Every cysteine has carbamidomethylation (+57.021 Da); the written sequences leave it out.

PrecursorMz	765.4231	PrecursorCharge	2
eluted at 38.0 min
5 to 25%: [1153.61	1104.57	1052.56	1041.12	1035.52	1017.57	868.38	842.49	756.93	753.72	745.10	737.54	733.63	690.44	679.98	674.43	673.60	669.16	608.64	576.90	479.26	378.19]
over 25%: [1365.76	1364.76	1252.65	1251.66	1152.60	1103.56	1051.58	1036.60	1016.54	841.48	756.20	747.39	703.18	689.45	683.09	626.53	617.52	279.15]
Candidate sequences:
1) IAELSGNRPLTVIM[Oxidation] - 99%
Modified residues: oxidation on M14
Molecular formula: C66H116N18O21S
Order not shown by the fragments: I1-A2, E3-L4, G6-R8, P9-L10
Fragment assignments:
279.15 y_2
378.19 y_3
479.26 y_4
576.90 b_11^2
626.53 b_12^2
673.60 y_12^2
683.09 b_13^2
689.45 y_6
690.44 y_6+i
756.20 parent-18^2
841.48 b_8
842.49 b_8+i
1016.54 y_9
1017.57 y_9+i
1051.58 b_10
1052.56 b_10+i
1103.56 y_10
1104.57 y_10+i
1152.60 b_11
1153.61 b_11+i
1251.66 b_12
1252.65 b_12+i
1364.76 b_13
1365.76 b_13+i

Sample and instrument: Sample conditions: run type: standard; material: synthetic tryptic peptide pool. Acquired on Orbitrap Fusion ETD with CID. Fragment tolerance: 0.5 m/z. The peptides are synthetic standards.